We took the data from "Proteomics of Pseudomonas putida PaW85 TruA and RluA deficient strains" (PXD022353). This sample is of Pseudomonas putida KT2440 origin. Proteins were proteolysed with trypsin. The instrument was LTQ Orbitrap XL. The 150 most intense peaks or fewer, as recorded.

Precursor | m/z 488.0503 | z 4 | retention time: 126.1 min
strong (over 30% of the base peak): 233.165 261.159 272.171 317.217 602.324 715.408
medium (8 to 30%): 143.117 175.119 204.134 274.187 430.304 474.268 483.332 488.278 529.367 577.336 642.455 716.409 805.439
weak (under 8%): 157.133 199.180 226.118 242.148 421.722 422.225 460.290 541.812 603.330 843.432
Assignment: ALKAVVDKEQPQLVILGK (0.90)
Modifications: none
Theoretical neutral mass: 1948.1721 Da
Precursor mass error: -0.0 ppm
Matched intensity: 39%
Protein: Electron transfer flavoprotein subunit beta (etfB, Q88F96)
Organism: Pseudomonas putida
Order not fixed by the main ion series: A1-V5, V6-Q10, P11-Q12, G17-K18
Fragment assignments: 204.134 y2+ | 317.217 y3+ | 430.304 y4+ | 529.367 y5+ | 642.455 y6+ | 483.332 b5+ | 541.812 b10++ | 474.268 b13+++ | 233.165 b5-H2O++ | 157.133 a2+ | 226.118 internal QP | 242.148 internal QL